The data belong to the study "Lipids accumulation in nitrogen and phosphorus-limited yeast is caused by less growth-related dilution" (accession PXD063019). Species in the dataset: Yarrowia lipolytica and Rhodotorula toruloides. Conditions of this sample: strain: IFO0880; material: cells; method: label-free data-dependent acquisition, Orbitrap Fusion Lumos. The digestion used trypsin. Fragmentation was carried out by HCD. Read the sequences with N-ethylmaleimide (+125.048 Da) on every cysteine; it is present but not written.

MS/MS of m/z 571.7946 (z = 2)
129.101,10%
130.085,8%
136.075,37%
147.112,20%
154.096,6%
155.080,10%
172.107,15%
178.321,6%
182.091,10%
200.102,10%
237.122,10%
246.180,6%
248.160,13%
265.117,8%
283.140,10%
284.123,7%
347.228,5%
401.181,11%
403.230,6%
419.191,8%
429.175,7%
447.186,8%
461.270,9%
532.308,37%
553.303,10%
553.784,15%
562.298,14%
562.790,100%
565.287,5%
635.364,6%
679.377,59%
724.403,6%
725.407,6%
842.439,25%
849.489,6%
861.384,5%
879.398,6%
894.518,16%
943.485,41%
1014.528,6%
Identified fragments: [(562.790, "p-18^2+"), (679.377, "y6"), (943.485, "y8"), (532.308, "y5"), (136.075, "Y immonium"), (842.439, "y7"), (147.112, "y1"), (172.107, "a2"), (237.122, "internal TY-28"), (182.091, "b2-18"), (283.140, "b3-18"), (129.101, "y1-18"), (200.102, "b2"), (461.270, "y4"), (447.186, "b4-17"), (130.085, "y1-17"), (265.117, "internal TY"), (284.123, "b3-17"), (246.180, "y2"), (1014.528, "y9"), (879.398, "b8-18"), (347.228, "y3")]
First choice: QATYFANTVK
Chance of being right: 0.99
Modifications: none; Mass error: -1.9 ppm; Explained intensity: 74%; Bond coverage: 9 of 9; Termini: one end was not made by the enzyme